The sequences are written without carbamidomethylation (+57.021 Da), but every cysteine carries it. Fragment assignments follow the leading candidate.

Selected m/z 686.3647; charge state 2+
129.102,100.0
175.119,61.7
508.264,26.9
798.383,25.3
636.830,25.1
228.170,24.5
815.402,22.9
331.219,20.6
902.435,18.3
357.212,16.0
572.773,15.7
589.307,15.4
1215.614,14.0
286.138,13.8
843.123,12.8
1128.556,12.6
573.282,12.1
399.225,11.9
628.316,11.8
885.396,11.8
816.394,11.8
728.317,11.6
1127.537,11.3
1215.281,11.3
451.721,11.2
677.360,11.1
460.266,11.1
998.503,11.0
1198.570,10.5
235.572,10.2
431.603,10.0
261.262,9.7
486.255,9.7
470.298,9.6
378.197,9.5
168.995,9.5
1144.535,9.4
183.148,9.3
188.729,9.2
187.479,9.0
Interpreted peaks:
* 175.119 = y1+ +R
* 331.219 = y2+ +R
* 460.266 = y3+ +E
* 589.307 = y4+ +E
* 815.402 = y6+ +PE
* 902.435 = y7+ +S
* 451.721 = y7++
* 508.264 = y8++ +L
* 636.830 = y10++ +KE
* 228.170 = b2+ +VK
* 357.212 = b3+ +E
* 470.298 = b4+ +L
* 798.383 = y6-NH3+
* 885.396 = y7-NH3+
* 998.503 = y8-NH3+
* 1127.537 = y9-NH3+
* 628.316 = y10-NH3++
* 677.360 = p-H2O++
Sequence: VKELSPEEERR
Confidence: 0.99
Mass error: -0.4 ppm; Intensity explained: 51%; Observed mass: 1370.715 Da

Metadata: Sample details: run type: standard. Method used for fragmentation: HCD. Source: synthetic peptides.